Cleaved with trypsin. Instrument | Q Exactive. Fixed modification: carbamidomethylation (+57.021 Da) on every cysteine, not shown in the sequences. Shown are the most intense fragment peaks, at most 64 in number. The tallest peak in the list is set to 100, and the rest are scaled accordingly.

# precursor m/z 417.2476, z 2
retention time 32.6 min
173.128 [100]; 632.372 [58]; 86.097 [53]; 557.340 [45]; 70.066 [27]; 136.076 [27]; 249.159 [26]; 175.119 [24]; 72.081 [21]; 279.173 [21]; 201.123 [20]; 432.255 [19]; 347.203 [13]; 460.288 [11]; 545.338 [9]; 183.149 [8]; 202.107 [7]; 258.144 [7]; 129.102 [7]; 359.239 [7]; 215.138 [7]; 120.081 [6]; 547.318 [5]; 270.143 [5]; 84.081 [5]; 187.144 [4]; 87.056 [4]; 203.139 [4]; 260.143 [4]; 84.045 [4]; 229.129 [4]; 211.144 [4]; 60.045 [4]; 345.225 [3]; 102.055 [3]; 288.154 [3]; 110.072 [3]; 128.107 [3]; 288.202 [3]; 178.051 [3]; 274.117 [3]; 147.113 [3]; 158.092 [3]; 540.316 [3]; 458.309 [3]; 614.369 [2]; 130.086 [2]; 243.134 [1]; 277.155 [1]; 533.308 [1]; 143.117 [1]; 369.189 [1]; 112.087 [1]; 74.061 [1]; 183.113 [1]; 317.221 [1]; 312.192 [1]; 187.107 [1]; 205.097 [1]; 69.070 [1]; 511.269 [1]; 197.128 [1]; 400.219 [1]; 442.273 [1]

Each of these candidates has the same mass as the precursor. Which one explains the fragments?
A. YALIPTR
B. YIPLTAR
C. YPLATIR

It is B, YIPLTAR.

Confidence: highly likely, 90%
Explained peaks:
175.119 → y1+
347.203 → y3+
460.288 → y4+
557.340 → y5+
279.173 → y5++
277.155 → b2+
158.092 → y1-NH3+
229.129 → y2-NH3+
442.273 → y4-H2O+
540.316 → y5-NH3+
249.159 → a2+
183.149 → internal IP-CO
187.144 → internal LT-CO
197.128 → internal LT-H2O
211.144 → internal IP
215.138 → internal LT
312.192 → internal PLT
70.066 → Imm-P
74.061 → Imm-T
86.097 → Imm-L/I
112.087 → Imm-R-NH3
136.076 → Imm-Y
Likely also present: SISISVAR/2 at m/z 416.75, with b2+ 201.123, b3+ 288.154, y3+ 345.225, y4+ 432.255, y5+ 545.338, y6+ 632.372